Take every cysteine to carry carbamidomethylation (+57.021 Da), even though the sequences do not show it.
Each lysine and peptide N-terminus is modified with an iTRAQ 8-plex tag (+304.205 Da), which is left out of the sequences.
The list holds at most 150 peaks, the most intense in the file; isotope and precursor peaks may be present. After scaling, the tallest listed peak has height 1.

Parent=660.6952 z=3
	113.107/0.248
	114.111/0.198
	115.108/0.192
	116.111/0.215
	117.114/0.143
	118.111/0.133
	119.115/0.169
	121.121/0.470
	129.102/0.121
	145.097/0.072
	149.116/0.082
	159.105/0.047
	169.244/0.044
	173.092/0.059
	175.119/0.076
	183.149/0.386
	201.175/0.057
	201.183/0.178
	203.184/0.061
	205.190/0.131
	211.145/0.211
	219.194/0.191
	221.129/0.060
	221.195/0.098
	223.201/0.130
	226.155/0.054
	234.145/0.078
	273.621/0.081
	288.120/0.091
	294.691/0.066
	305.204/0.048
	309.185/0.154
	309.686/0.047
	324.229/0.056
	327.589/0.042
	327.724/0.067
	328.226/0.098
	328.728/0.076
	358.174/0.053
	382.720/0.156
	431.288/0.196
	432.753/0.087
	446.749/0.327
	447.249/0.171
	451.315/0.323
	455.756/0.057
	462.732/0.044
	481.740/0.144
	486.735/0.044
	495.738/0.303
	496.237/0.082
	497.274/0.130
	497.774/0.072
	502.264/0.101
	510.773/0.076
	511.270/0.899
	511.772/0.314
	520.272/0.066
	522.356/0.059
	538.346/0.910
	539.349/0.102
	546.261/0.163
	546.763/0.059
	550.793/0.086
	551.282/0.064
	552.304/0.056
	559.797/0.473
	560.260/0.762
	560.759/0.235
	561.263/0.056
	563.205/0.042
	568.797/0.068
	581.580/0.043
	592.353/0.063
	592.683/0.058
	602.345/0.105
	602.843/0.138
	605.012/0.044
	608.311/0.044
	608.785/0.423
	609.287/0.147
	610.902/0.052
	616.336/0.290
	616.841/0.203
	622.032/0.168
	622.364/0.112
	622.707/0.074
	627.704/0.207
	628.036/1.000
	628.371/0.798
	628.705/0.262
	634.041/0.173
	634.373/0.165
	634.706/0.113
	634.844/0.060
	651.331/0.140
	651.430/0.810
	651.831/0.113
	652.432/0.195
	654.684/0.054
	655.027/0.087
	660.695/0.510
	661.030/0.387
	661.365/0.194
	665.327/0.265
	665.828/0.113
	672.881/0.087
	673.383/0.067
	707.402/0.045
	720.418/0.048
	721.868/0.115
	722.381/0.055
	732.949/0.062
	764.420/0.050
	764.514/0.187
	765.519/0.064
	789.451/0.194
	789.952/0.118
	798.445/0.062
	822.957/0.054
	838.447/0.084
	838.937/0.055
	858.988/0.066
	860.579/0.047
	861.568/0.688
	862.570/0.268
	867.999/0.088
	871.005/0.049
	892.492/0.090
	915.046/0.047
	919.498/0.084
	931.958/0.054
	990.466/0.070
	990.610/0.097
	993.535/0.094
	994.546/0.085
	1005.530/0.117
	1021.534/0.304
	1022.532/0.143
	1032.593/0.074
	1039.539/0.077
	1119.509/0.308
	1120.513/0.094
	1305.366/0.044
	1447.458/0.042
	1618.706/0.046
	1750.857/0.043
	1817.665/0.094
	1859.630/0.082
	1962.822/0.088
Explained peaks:
ion	m/z
reporter	113.107
reporter	114.111
reporter	115.108
reporter	116.111
reporter	117.114
reporter	118.111
reporter	119.115
reporter	121.121
internal PI-CO	183.149
internal PI	211.145
b3-H3PO4++	309.185
b3-H3PO4++ M+1	309.686
internal PIL	324.229
b3++	358.174
b4-H3PO4++	382.720
y5++	431.288
b5-H3PO4++	446.749
b5-H3PO4++ M+1	447.249
y1	451.315
b5-H2O++	486.735
b5++	495.738
b5++ M+1	496.237
b6-H3PO4++	511.270
b6-H3PO4++ M+1	511.772
y2	538.346
y2 M+1	539.349
b7-H3PO4++	559.797
b6++	560.260
b6++ M+1	560.759
b6++ M+2	561.263
b7++	608.785
b7++ M+1	609.287
b8-H3PO4++	616.336
b8-H3PO4++ M+1	616.841
prec-H3PO4+++	628.036
prec-H3PO4+++ M+1	628.371
prec-H3PO4+++ M+2	628.705
y3	651.430
y3 M+1	652.432
prec-H2O+++	654.684
prec-H2O+++ M+1	655.027
prec+++	660.695
prec+++ M+1	661.030
prec+++ M+2	661.365
b8++	665.327
b8++ M+1	665.828
b9-H3PO4++	672.881
b9-H3PO4++ M+1	673.383
b9++	721.868
b9++ M+1	722.381
y4	764.514
y4 M+1	765.519
y5	861.568
y5 M+1	862.570
b5-H3PO4	892.492
b5	990.466
y6	990.610
b6-H3PO4	1021.534
b6-H3PO4 M+1	1022.532
b6	1119.509
b6 M+1	1120.513
Proposed sequence: RSS[Phospho]FQEPILSK - 0.75; else RS[Phospho]SFQEPILSK - 0.25
Neutral mass: 1979.064 Da

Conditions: The sample was sourced from Phaeodactylum tricornutum. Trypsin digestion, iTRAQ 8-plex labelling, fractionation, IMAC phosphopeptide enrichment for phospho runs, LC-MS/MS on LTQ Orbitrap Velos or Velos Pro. Conditions of this sample: material: cells; fraction: fraction 2. Data were collected on LTQ Orbitrap Velos.